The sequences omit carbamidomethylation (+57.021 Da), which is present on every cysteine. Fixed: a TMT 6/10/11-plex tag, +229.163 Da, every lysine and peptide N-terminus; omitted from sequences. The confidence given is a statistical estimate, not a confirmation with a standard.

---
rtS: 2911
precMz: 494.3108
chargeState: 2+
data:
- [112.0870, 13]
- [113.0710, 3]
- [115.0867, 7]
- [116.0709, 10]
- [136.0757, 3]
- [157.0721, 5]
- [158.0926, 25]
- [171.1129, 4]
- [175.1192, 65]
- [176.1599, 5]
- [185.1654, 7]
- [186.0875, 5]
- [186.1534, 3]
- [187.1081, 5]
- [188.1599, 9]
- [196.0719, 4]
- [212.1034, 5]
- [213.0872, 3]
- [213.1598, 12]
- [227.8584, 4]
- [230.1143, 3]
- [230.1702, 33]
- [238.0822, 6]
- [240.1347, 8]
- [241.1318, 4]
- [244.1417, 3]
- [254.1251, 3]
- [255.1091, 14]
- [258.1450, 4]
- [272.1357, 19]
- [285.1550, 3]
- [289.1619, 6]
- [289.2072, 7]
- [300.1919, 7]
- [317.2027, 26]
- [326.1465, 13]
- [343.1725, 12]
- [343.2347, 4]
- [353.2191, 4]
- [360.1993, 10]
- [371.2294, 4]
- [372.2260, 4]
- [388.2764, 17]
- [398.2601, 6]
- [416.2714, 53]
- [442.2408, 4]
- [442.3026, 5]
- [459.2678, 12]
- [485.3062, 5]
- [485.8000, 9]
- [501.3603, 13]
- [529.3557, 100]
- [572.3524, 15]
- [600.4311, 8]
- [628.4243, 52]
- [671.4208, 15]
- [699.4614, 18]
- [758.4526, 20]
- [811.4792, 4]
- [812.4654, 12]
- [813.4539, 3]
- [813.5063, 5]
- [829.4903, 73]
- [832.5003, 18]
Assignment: SVLVANR (99%)
Modifications: only the fixed ones
Formula: C40[13C]4H79N12[15N]O12
Precursor mass error: -0.5 ppm
Backbone bonds with an ion: 6 of 6
Source protein: Pyruvate carboxylase (Pcb, Q0E9E2)
Protein's organism: Drosophila melanogaster
Precursor neutral mass: 986.607 Da
Annotation: 529.3557 -> b3 | 175.1192 -> y1 | 416.2714 -> b2 | 628.4243 -> b4 | 230.1702 -> cleaved tag | 317.2027 -> b1 | 158.0926 -> y1-NH3 | 272.1357 -> y2-NH3 | 699.4614 -> b5 | 388.2764 -> a2 | 671.4208 -> y6 | 572.3524 -> y5 | 501.3603 -> a3 | 112.0870 -> imm. R-NH3 | 343.1725 -> y3-NH3 | 213.1598 -> internal VL | 459.2678 -> y4 | 360.1993 -> y3 | 485.8000 -> prec-NH3(2+) | 600.4311 -> a4 | 289.2072 -> a1 | 185.1654 -> internal VL-CO | 289.1619 -> y2 | 398.2601 -> b2-H2O | 813.5063 -> b6 | 186.0875 -> internal AN | 485.3062 -> prec-H2O(2+) | 442.2408 -> y4-NH3 | 171.1129 -> internal VA | 285.1550 -> internal VAN

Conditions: The sample under study is from Drosophila melanogaster. Recorded for this sample: extract: iPOND streptavidin pull-down of EdU-labelled nascent chromatin; multiplexed conditions: EdU pulse and thymidine chase replicates. Proteins were subjected to digestion with trypsin. The data were collected using HCD fragmentation.